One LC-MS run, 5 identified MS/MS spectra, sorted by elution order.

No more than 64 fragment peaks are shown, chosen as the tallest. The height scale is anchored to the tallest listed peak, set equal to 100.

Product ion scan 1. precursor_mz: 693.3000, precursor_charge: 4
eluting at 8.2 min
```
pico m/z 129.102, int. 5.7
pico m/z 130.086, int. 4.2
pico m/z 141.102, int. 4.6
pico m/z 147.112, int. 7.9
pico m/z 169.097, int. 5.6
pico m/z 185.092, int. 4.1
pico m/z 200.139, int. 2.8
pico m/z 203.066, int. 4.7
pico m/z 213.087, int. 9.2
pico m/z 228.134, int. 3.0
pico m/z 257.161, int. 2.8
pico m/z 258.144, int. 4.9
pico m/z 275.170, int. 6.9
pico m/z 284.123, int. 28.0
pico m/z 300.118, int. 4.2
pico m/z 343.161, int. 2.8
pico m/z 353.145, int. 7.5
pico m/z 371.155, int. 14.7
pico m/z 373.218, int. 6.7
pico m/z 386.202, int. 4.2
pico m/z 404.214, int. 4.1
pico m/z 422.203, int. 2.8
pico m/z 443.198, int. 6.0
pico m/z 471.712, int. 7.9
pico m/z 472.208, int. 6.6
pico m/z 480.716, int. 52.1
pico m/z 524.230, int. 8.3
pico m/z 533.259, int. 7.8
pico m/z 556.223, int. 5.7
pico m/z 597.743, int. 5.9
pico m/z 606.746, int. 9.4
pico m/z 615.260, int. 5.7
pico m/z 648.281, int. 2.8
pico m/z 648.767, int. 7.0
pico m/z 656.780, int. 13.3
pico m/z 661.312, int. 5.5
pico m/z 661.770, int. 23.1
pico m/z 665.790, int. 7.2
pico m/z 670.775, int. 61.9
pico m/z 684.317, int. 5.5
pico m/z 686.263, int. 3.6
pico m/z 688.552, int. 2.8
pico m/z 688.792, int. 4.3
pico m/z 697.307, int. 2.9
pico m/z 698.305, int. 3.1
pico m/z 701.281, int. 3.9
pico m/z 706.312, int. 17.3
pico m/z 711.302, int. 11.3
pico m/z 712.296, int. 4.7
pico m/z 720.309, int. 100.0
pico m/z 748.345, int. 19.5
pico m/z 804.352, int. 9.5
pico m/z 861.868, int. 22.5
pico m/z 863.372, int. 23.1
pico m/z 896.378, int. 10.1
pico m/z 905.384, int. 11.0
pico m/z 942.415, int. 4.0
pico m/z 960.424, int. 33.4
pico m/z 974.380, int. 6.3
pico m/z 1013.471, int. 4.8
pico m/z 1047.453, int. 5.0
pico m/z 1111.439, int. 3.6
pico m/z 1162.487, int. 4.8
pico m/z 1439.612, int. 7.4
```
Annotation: 147.112 y1 +K; 275.170 y2 +Q; 404.214 y3 +E; 533.259 y4 +E; 661.312 y5 +Q; 748.345 y6 +S; 863.372 y7 +D; 960.424 y8 +P; 480.716 y8(2+); 1047.453 y9 +S; 524.230 y9(2+); 1162.487 y10 +D; 665.790 y12(2+) +PA; 443.198 b5; 701.281 b7 +EE; 974.380 b10 +SGE; 1111.439 b11 +H; 556.223 b11(2+); 371.155 b11(3+); 606.746 b12(2+) +T; 670.775 b13(2+) +Q; 1439.612 b14 +V; 720.309 b14(2+); 804.352 b16(2+) +PA; 861.868 b17(2+) +D; 905.384 b18(2+) +S; 129.102 y1-H2O; 130.086 y1-NH3; 257.161 y2-H2O; 258.144 y2-NH3; 386.202 y3-H2O; 942.415 y8-H2O; 471.712 y8-H2O(2+); 472.208 y8-NH3(2+); 656.780 y12-H2O(2+); 597.743 b12-H2O(2+); 661.770 b13-H2O(2+); 711.302 b14-H2O(2+); 896.378 b18-H2O(2+); 688.552 prec-H2O(4+); 688.792 prec-NH3(4+); 141.102 int. PA-CO; 169.097 int. PA; 185.092 int. SP; 200.139 int. QV-CO; 203.066 int. DS; 213.087 int. PD; 228.134 int. QV; 284.123 int. PAD; 300.118 int. DSP; 686.263 int. PDSQEE
Candidate: RGGGDEESGEHTQVPADSPDSQEEQK at M+1 - 0.90
Calculated monoisotopic mass: 2768.1758 Da
Order taken from the database: R1-D5, S8-E10, P15-A16

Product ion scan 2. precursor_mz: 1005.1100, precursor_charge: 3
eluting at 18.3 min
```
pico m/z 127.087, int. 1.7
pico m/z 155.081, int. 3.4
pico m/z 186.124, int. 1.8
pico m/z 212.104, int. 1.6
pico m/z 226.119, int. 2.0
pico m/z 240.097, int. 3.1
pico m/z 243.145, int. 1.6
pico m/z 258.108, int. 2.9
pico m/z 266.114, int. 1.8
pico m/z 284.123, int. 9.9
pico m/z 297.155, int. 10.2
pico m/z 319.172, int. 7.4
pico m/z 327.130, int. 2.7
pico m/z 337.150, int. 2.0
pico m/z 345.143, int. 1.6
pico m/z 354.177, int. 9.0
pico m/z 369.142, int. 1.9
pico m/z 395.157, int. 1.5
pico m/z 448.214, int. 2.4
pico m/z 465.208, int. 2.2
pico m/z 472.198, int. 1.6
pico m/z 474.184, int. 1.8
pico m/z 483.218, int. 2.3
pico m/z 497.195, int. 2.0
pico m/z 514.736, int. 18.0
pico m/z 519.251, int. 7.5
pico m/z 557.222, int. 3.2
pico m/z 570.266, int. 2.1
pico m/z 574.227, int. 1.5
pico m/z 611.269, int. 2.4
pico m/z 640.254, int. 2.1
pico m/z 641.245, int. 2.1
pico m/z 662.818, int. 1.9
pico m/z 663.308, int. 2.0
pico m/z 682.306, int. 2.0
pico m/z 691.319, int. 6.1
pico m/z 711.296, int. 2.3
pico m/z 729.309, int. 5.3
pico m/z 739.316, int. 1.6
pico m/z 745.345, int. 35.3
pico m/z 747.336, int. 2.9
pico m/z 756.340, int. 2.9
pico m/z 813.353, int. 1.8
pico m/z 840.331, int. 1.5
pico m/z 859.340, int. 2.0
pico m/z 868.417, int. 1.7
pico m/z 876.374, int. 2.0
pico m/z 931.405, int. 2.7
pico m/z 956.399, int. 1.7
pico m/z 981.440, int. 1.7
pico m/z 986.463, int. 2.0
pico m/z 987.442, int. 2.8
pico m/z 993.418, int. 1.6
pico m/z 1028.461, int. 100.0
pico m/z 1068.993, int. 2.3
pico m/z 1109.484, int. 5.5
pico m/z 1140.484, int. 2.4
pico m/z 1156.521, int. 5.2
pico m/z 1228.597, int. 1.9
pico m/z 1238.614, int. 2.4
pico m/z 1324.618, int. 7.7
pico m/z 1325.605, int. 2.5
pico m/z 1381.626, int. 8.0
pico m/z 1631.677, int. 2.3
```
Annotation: 319.172 y3 +GSR; 448.214 y4 +E; 519.251 y5 +A; 745.345 y7 +PE; 931.405 y9 +GE; 1028.461 y10 +P; 514.736 y10(2+); 1156.521 y11 +Q; 1324.618 y13 +PA; 662.818 y13(2+); 1381.626 y14 +G; 691.319 y14(2+); 1068.993 y22(2+); 258.108 b2 +EQ; 345.143 b3 +S; 474.184 b4 +E; 1631.677 b16; 682.306 y14-H2O(2+); 747.336 y15-NH3(2+); 1325.605 y27-H2O(2+); 240.097 b2-H2O; 327.130 b3-H2O; 557.222 b5-H2O; 729.309 b7-H2O; 859.340 b8-NH3; 127.087 int. GP-CO; 155.081 int. GP; 226.119 int. QP; 266.114 int. EGP-H2O; 284.123 int. EGP; 297.155 int. PAQ; 354.177 int. GPAQ
Candidate: EQSETTAEGGQGQAQEGPAQPGEPEAEGSR at M+1 - 0.90
Calculated monoisotopic mass: 3011.2977 Da
Order taken from the database: E1-Q2, T5-E8, G9-E16, P18-A19, G22-E23, P24-E25, G28-R30

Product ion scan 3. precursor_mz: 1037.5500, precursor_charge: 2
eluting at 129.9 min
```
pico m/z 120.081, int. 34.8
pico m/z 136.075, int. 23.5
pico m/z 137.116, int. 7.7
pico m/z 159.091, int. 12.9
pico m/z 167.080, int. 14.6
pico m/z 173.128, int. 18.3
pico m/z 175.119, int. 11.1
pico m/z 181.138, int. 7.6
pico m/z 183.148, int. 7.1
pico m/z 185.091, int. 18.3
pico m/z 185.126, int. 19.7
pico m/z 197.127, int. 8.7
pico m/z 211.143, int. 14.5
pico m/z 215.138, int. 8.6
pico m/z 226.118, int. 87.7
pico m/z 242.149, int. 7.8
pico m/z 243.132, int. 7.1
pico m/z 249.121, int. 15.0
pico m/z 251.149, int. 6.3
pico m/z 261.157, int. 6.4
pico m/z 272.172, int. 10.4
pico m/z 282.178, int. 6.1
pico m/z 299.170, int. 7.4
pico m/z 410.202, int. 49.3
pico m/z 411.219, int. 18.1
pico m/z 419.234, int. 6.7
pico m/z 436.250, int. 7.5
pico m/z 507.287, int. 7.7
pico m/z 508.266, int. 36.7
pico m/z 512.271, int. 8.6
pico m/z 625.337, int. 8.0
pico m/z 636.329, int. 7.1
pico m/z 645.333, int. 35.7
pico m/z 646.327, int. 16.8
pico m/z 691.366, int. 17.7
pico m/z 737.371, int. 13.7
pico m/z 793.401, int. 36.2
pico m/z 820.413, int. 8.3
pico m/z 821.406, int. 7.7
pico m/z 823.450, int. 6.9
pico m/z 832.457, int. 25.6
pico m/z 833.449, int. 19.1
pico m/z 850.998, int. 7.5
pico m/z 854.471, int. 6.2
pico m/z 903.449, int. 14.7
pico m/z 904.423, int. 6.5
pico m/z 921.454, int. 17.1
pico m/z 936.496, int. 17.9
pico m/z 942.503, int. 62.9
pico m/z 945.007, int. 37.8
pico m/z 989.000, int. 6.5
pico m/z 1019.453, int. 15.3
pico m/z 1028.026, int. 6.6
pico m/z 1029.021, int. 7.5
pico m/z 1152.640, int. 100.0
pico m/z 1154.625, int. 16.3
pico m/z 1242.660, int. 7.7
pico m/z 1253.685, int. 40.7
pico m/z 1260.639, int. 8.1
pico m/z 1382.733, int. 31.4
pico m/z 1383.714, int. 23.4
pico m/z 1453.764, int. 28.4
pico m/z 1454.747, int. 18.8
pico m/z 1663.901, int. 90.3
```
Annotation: 175.119 y1 +R; 272.172 y2 +P; 419.234 y3 +F; 645.333 y5 +PE; 942.503 y8 +PSL; 1152.640 y10 +PI; 1253.685 y11 +T; 1382.733 y12 +E; 1453.764 y13 +A; 1663.901 y15 +PL; 832.457 y15(2+); 945.007 y17(2+) +PQ; 185.091 b2 +PS; 410.202 b4 +PQ; 691.366 b7 +PLA; 820.413 b8 +E; 921.454 b9 +T; 823.450 y15-H2O(2+); 936.496 y17-NH3(2+); 167.080 b2-H2O; 903.449 b9-H2O; 183.148 int. PL-CO; 185.126 int. LA; 211.143 int. PL; 226.118 int. PQ; 282.178 int. PLA; 411.219 int. PLAE; 512.271 int. PLAET; 636.329 int. PQPLAE; 120.081 imm. F
Candidate: PSPQPLAETPIPSLPEFPR at M+1 - 0.90
Calculated monoisotopic mass: 2072.0942 Da
Order taken from the database: P1-S2, P3-Q4, P5-L6, P10-I11, P12-L14, P15-E16

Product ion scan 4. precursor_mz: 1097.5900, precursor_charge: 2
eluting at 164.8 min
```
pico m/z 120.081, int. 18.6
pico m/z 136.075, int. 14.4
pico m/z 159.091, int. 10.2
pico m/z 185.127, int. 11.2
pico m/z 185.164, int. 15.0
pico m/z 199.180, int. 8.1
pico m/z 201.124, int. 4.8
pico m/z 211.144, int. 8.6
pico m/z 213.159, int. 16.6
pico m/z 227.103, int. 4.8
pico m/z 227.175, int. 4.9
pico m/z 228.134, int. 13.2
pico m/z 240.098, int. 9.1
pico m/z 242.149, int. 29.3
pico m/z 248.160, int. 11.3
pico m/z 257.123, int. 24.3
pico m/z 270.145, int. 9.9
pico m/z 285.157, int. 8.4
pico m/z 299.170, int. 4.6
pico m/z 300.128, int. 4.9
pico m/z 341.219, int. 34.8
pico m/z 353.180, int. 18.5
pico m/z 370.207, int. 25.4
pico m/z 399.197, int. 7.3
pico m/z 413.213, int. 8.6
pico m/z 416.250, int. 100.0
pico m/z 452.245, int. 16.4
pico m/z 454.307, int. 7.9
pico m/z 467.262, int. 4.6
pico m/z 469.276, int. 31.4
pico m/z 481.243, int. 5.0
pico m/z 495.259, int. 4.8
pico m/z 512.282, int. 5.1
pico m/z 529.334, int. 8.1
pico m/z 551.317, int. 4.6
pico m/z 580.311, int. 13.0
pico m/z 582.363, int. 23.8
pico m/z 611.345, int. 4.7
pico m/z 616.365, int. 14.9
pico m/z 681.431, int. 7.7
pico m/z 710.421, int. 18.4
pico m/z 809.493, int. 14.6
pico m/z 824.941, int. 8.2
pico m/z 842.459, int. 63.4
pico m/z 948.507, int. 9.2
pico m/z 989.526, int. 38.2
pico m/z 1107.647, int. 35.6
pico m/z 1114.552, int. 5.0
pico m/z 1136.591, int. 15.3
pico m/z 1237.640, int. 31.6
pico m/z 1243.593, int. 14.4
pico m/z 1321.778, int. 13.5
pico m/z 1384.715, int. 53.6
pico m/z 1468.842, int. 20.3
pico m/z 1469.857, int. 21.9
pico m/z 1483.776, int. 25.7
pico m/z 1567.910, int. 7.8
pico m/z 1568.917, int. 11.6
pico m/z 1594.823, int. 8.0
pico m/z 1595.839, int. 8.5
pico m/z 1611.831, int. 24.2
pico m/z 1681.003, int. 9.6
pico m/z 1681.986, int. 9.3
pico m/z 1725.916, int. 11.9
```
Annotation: 248.160 y2 +TK; 416.250 y4 +PA; 529.334 y5 +L; 616.365 y6 +S; 842.459 y8 +PE; 989.526 y9 +F; 495.259 y9(2+); 1136.591 y10 +F; 1237.640 y11 +T; 1384.715 y12 +F; 1483.776 y13 +V; 1611.831 y14 +Q; 213.159 b2 +VL; 341.219 b3 +Q; 469.276 b4 +Q; 582.363 b5 +L; 710.421 b6 +Q; 809.493 b7 +V; 1594.823 y14-NH3; 452.245 b4-NH3; 185.164 a2; 201.124 int. SL; 211.144 int. LP; 227.103 int. PE; 228.134 int. QV; 242.149 int. LQ; 257.123 int. QQ; 270.145 int. PAT; 370.207 int. LQQ; 120.081 imm. F; 1595.839 y14-NH3 M+1
Candidate: VLQQLQVFTFFPESLPATK at M+1 - 0.90
Calculated monoisotopic mass: 2192.1881 Da
Order taken from the database: V1-L2, P12-E13, P16-A17, T18-K19

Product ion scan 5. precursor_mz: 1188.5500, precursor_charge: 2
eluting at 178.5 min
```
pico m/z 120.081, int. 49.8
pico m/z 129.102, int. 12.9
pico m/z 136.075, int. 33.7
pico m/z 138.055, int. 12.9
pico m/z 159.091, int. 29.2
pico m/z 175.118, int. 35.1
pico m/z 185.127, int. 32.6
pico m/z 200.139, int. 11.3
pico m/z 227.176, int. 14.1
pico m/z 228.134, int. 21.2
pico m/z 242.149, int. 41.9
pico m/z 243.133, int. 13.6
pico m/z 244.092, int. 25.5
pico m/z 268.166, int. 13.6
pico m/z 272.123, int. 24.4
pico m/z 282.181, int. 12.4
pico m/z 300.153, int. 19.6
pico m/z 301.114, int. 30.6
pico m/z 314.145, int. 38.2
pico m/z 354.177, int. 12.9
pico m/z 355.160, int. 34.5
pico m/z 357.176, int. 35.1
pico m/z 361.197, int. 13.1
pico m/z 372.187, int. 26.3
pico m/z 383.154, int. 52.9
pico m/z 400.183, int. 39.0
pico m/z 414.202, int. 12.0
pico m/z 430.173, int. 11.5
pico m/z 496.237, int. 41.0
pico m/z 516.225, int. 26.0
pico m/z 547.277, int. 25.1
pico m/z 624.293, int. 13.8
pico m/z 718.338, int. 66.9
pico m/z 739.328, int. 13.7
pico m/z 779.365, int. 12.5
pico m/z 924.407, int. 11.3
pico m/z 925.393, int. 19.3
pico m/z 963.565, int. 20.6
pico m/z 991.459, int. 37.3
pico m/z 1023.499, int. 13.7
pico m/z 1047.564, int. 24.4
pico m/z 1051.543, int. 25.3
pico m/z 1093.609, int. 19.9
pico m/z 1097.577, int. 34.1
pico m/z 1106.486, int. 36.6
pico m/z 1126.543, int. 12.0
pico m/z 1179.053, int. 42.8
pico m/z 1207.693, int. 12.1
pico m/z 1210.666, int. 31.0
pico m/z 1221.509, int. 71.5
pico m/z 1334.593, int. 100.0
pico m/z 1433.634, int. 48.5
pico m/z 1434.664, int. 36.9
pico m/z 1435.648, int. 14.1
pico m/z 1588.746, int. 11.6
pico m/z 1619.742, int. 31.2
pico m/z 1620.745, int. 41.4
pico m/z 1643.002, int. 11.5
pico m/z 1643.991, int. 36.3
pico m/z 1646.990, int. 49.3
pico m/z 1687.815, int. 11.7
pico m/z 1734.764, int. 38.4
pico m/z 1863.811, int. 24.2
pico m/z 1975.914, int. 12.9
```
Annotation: 175.118 y1 +R; 361.197 y2 +W; 547.277 y3 +W; 718.338 y5 +GN; 991.459 y7 +C[+57.0215]I; 1106.486 y8 +D; 1221.509 y9 +D; 1334.593 y10 +I; 1619.742 y12 +WV; 1734.764 y13 +D; 1975.914 y15 +LQ; 244.092 b2 +QD; 301.114 b3 +G; 400.183 b4 +V; 383.154 b4-NH3; 496.237 b5-NH3; 624.293 b6-NH3; 739.328 b7-NH3; 925.393 b8-NH3; 1023.499 b9-H2O; 372.187 a4; 1179.053 prec-H2O(2+); 242.149 int. LQ; 272.123 int. DGV; 357.176 int. LQD; 430.173 int. QDW; 159.091 imm. W; 1620.745 y12 M+1
Candidate: QDGVLQDWVIDDC[+57.0215]IGNWWR at M+1 - 0.90
Calculated monoisotopic mass: 2374.0801 Da
Order taken from the database: Q1-D2, L5-Q6, W8-V9, C13-I14, G15-N16

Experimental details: Sample source (organism): Homo sapiens. Experimental condition: material: cells. The protease used was trypsin. Fragmentation was carried out by HCD.